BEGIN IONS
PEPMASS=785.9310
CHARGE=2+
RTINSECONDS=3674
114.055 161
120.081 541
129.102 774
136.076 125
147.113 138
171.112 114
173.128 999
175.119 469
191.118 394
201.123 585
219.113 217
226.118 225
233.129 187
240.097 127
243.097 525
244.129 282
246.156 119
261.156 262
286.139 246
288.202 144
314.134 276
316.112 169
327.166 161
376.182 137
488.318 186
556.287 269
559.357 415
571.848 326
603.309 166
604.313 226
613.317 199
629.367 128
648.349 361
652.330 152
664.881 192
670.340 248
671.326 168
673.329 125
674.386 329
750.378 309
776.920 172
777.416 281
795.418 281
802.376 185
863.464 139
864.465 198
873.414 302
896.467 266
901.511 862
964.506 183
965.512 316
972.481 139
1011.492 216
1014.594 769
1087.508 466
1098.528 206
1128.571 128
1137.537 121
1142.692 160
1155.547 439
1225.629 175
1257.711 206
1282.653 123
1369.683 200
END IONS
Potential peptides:
#1 (+42.01)-AEADKLNIDSIIAR (90%)
Modifications: acetylation on the N-terminus; Chemical formula: C67H115N19O24; Mass error: +7.1 ppm; Bond coverage: 10 of 13; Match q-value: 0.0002; Protein: Serine/threonine-protein phosphatase (PSYICH_LOCUS12124, A0A9P0CYR0); Organism: Psylliodes chrysocephalus; Neutral mass: 1569.847 Da; Order not shown by the fragments: N7-I8, S10-I12
Annotated peaks:
114.055 b1
175.119 y1
243.097 b2
246.156 y2
286.139 a3
314.134 b3
316.112 internal EAD
559.357 y5
571.848 y10++
629.367 y11++
652.330 b6-H2O
664.881 y12++
670.340 b6
674.386 y6
776.920 p-H2O++
777.416 p-NH3++
901.511 y8
1014.594 y9
1142.692 y10
1257.711 y11
Likely co-fragmented peptide: SLSGPYTIFNLDNK (2+), giving y1 147.113, b2 201.123, y2 261.156, y3 376.182, y5 603.309, y6 750.378, y7 863.464, y8 964.506

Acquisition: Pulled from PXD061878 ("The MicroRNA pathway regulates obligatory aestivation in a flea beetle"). Sample organism: Psylliodes chrysocephalus. The sample: material: whole body, adult females (pool of 4). Proteins were subjected to digestion with trypsin. Acquisition details: instrument Q Exactive, fragmentation HCD.